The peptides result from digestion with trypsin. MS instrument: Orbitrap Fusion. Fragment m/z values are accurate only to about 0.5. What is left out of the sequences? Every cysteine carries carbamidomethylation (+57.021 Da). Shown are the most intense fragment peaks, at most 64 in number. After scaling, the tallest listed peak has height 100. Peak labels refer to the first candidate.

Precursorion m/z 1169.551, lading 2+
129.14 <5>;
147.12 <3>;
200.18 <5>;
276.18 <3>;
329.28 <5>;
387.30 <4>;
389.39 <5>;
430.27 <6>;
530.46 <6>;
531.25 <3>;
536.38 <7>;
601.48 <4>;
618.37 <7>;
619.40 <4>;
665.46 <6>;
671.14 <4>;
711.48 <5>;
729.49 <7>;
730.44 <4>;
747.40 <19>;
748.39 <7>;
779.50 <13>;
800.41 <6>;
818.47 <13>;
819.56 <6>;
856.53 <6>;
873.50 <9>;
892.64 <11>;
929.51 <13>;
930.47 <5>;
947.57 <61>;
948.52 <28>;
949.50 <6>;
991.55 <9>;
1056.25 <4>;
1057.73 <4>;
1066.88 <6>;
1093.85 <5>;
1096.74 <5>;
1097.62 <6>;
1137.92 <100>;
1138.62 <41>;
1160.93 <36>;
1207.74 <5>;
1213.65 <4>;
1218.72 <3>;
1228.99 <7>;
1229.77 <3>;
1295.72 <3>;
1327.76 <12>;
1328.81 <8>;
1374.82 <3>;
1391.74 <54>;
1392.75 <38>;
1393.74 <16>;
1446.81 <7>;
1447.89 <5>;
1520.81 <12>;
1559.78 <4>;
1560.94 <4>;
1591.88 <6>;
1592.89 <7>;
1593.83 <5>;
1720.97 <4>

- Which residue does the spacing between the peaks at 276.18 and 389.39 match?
  The spacing of 113.21 matches leucine or isoleucine (L/I), whose residue mass is 113.08.

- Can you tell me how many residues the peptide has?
  It contains 21 residues.

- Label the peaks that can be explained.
  147.12: y1
276.18: y2
389.39: y3
536.38: y4
665.46: y5
779.50: y6
892.64: y7
991.55: y8
1207.74: y10
1391.74: y12
1520.81: y13
1591.88: y14
1720.97: y15
200.18: b2
329.28: b3
430.27: b4
618.37: b6
747.40: b7
818.47: b8
947.57: b9
1218.72: b12
1446.81: b14
1559.78: b15
129.14: y1-H2O
1374.82: y12-NH3
729.49: b7-H2O
800.41: b8-H2O
929.51: b9-H2O
1160.93: precursor-H2O++
748.39: b7 isotope
819.56: b8 isotope
948.52: b9 isotope
1392.75: y12 isotope
1447.89: b14 isotope
1560.94: b15 isotope
1592.89: y14 isotope

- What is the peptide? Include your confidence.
  AKETSTEAEPSSEVLNEM(ox)IEK (0.99)

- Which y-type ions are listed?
  y1, y2, y3, y4, y5, y6, y7, y8, y10, y12, y13, y14 and y15.

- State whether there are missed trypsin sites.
  Uncut after K2; total 1.

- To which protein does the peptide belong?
  Acetyl-coenzyme A carboxylase carboxyl transferase subunit alpha, chloroplastic (CAC3, Q9LD43), residues 449 to 469; number of other genes with the same peptide: 1.

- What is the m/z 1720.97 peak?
  That's y15 at m/z 1720.97, in other words the last 15 residues (EAEPSSEVLNEMIEK), charge 1+.